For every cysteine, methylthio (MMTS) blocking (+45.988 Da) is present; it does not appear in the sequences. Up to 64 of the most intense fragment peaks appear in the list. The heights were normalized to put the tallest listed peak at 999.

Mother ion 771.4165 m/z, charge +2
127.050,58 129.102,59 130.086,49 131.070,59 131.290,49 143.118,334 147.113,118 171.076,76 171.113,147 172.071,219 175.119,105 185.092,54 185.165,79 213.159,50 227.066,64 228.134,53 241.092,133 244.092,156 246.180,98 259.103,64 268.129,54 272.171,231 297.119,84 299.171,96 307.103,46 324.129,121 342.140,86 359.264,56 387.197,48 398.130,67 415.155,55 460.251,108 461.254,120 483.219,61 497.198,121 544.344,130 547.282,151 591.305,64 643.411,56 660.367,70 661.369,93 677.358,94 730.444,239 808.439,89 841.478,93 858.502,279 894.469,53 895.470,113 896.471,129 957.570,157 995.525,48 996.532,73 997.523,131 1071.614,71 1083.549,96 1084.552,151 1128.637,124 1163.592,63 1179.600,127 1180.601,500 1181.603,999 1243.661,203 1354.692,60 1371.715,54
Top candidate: AVQDGNVQSVNALVK
Confidence in the match: 0.99
PTMs: none; Molecular formula: C65H112N20O23; Calculated monoisotopic mass: 1540.8209 Da; Bonds covered: 12 of 14; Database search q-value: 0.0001; Order taken from the database: A1-V2, N11-A12
Labelled peaks: 143.118 (a2) | 858.502 (y8) | 730.444 (y7) | 1243.661 (y12) | 957.570 (y9) | 171.113 (b2) | 544.344 (y5) | 1128.637 (y11) | 147.113 (y1) | 246.180 (y2) | 299.171 (b3) | 677.358 (y13-H2O^2+) | 841.478 (y8-NH3) | 1071.614 (y10) | 1354.692 (y13-NH3) | 129.102 (y1-H2O) | 643.411 (y6) | 359.264 (y3) | 415.155 (int. QDGN) | 1371.715 (y13) | 130.086 (y1-NH3)
Probable co-eluting peptide: GNSTPSTSFLSPSTR, charge 2, m/z 769.87; its peaks: 172.071 (b2) | 175.119 (y1) | 259.103 (b3) | 460.251 (y4) | 547.282 (y5) | 660.367 (y6) | 894.469 (y8) | 1179.600 (y11)

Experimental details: This sample is of Marchantia polymorpha origin. Digested with trypsin. Acquisition details: instrument Orbitrap Exploris 480, fragmentation HCD.